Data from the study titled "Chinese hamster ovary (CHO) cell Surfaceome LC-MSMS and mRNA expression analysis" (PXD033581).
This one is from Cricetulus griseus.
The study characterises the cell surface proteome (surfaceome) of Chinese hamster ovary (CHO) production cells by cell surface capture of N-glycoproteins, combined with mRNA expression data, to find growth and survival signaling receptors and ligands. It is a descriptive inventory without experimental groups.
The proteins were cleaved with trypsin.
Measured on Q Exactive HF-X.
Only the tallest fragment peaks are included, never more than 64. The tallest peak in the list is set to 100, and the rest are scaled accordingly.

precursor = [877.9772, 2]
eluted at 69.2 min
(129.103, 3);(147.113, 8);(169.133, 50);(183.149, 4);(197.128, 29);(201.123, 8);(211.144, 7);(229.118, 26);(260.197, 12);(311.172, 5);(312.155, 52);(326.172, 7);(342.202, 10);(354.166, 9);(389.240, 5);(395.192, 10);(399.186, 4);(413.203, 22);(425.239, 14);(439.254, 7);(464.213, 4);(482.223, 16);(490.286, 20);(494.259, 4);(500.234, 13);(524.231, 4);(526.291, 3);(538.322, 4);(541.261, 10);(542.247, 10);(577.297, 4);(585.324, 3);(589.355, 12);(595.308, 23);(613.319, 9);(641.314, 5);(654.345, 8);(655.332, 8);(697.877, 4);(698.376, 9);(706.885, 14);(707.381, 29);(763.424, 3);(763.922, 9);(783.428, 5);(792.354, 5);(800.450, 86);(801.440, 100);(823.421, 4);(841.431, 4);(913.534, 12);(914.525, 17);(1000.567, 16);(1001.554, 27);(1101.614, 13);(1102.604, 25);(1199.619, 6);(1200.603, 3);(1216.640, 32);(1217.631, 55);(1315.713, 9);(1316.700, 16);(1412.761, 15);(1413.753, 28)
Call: LDLPVN(+0.98)TSIPN(+0.98)VTEIK [0.99]
Mods: deamidation on N6 and deamidation on N11; Calculated monoisotopic mass: 1753.9349 Da; Mass error: +2.8 ppm; Bond coverage: 13 of 15; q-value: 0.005
Matched peaks: 129.103 [y1-H2O], 147.113 [y1], 169.133 [internal PV-CO], 183.149 [internal LP-CO], 197.128 [internal PV], 201.123 [a2], 211.144 [internal LP], 229.118 [b2], 260.197 [y2], 312.155 [internal PVN(+0.98)], 326.172 [internal DLP], 342.202 [b3], 389.240 [y3], 413.203 [internal PVN(+0.98)T], 425.239 [internal DLPV], 439.254 [b4], 490.286 [y4], 500.234 [internal PVN(+0.98)TS], 538.322 [b5], 542.247 [internal PN(+0.98)VTE], 589.355 [y5], 613.319 [internal PVN(+0.98)TSI], 655.332 [internal PN(+0.98)VTEI], 698.376 [y13-H2O 2+], 707.381 [y13 2+], 763.922 [y14 2+], 783.428 [y7-H2O], 801.440 [y7], 823.421 [b8-H2O], 841.431 [b8], 914.525 [y8], 1001.554 [y9], 1102.604 [y10], 1199.619 [y11-H2O], 1200.603 [y11-NH3], 1217.631 [y11], 1316.700 [y12], 1413.753 [y13]